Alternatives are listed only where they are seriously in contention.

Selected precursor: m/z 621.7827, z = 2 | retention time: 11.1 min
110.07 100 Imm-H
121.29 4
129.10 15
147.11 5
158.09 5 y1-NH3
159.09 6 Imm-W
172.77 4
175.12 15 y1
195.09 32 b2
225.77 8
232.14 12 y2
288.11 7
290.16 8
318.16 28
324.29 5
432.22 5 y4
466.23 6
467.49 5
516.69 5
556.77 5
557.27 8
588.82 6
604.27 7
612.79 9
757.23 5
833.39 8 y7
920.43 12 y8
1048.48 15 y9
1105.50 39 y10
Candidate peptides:
  HGQSTWNAEGR (confidence 99%)
Modifications: none
Molecular formula: C51H75N19O18
Theoretical neutral mass: 1241.5537 Da
Error: -2.3 ppm
Matched intensity: 64%
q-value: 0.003
Precursor neutral mass: 1241.551 Da
Order not fixed by the main ion series: T5-N7, A8-E9

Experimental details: Protease: trypsin. Precursor fragmentation: HCD.